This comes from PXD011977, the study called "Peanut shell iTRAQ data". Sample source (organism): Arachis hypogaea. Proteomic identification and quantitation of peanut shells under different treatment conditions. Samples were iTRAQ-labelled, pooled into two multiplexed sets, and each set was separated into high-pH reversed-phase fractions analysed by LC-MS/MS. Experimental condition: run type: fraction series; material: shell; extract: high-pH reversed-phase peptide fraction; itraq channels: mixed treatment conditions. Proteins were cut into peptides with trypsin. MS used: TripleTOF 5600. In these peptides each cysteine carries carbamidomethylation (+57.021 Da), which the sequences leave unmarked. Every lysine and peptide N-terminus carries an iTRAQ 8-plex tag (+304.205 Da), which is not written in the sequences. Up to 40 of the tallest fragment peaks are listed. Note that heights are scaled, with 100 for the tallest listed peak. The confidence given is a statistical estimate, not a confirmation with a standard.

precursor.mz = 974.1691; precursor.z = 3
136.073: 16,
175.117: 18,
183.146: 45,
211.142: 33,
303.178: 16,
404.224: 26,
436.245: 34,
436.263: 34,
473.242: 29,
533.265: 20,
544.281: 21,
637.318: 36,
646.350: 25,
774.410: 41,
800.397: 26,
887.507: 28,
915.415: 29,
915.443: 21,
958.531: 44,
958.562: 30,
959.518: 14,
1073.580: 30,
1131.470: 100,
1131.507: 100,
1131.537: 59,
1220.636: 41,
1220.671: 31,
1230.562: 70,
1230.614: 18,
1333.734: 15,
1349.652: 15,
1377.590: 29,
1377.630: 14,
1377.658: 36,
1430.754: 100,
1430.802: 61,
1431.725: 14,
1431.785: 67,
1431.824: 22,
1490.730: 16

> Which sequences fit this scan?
{"MSNYDTDVFLPIFDAIQLETGAR": 0.99}

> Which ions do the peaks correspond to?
{"136.073": "immonium Y", "175.117": "y1", "211.142": "int(LP)", "303.178": "y3", "404.224": "y4", "436.245": "b1", "473.242": "int(PIFD)", "533.265": "y5", "544.281": "int(PIFDA)", "637.318": "b3", "646.350": "y6", "774.410": "y7", "800.397": "b4", "887.507": "y8", "915.415": "b5", "958.531": "y9", "1073.580": "y10", "1131.507": "b7", "1220.636": "y11", "1230.562": "b8", "1333.734": "y12", "1377.630": "b9", "1430.754": "y13", "1490.730": "b10"}

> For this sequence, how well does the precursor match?
That is an error of +7.6 ppm, since the calculated m/z is 974.1616.

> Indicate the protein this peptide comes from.
Alanine--tRNA ligase (Ahy_B03g067845, A0A445A7V3), residues 312 to 334 (not unique: other genes encoding it, 1).

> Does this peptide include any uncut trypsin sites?
None were missed.